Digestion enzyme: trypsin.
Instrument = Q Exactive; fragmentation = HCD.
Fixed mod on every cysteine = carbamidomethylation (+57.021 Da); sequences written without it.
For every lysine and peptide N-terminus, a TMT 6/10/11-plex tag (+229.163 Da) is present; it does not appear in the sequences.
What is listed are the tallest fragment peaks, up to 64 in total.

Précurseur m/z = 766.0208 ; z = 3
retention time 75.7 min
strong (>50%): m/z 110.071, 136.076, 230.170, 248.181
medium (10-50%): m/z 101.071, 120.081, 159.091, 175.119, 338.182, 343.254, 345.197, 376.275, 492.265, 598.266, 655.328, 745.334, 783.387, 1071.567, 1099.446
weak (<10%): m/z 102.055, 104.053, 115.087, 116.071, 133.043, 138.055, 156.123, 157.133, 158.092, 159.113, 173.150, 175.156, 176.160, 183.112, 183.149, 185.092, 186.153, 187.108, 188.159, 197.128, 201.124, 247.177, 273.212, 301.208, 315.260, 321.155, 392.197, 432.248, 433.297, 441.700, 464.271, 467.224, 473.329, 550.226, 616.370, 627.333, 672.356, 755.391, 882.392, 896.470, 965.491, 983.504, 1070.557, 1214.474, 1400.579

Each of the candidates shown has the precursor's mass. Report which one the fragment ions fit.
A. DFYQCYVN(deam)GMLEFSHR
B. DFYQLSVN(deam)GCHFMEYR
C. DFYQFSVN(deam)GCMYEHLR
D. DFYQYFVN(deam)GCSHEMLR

Candidate B. Per candidate, the matched b and y ions number 5 for A, 17 for B, 5 for C and 5 for D.

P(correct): 90%
Alternative assignments: DFYQLSVNGCHFMEYR with an M+1 precursor - 5%
Matched peaks (top candidate): 110.071 = H immonium; 230.170 = cleaved tag; 136.076 = Y immonium; 120.081 = F immonium; 783.387 = b4; 492.265 = b2; 175.119 = y1; 655.328 = b3; 101.071 = Q immonium; 338.182 = y2; 745.334 = y5; 345.197 = b1; 598.266 = y4; 1099.446 = y8; 1214.474 = y9; 133.043 = C(cam) immonium; 882.392 = y6; 896.470 = b5; 158.092 = y1-NH3; 102.055 = E immonium; 104.053 = M immonium; 441.700 = y6++; 464.271 = a2; 627.333 = a3; 201.124 = LS internal; 965.491 = b6-H2O; 983.504 = b6; 1400.579 = y11; 159.113 = SV-CO internal; 755.391 = a4; 550.226 = y8++; 467.224 = y3; 187.108 = SV internal; 183.112 = LS-H2O internal; 321.155 = y2-NH3